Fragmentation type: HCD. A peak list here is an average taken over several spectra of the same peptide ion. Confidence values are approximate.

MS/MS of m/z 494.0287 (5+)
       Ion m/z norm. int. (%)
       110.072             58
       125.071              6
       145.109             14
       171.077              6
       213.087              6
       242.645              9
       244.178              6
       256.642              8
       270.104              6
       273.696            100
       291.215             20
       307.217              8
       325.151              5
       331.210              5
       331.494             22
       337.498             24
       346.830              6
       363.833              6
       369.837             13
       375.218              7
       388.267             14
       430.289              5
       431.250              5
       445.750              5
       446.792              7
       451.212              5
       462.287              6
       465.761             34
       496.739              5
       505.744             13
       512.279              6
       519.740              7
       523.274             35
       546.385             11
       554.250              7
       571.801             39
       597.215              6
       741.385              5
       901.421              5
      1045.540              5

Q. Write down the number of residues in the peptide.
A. 18 amino acid residues.

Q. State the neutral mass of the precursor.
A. (m/z − 1.00728) × 5 = 2465.107 Da.

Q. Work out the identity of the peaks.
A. 291.215: y1, 546.385: y3, 273.696: y3^2, 331.210: y4^2, 431.250: y6^2, 244.178: b1, 375.218: b2, 512.279: b3, 256.642: b3^2, 741.385: b5, 901.421: b6, 451.212: b6^2, 519.740: b7^2, 346.830: b7^3, 430.289: y2-NH3, 465.761: y7-H3PO4^2, 505.744: y7-H2O^2, 1045.540: y8-H3PO4, 523.274: y8-H3PO4^2, 571.801: y9-H3PO4^2, 554.250: b8-H2O^2, 213.087: int. PD, 110.072: imm(H), 145.109: whole tag

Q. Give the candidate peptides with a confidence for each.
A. [+144.1021]-VMHTQC[+57.0215]HSTPDS[+79.9663]AEDVRK[+144.1021]
Est. probability: 95%
Could also be: none in contention

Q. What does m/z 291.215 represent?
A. You are looking at y1 at m/z 291.215, which corresponds to the last residue (K), charge 1+.

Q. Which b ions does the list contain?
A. b1, b2, b3, b5, b6 and b7.

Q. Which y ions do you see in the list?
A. y1, y3, y4 and y6.

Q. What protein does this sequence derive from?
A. Alpha-2-HS-glycoprotein (Ahsg, P29699), residues 127 to 144.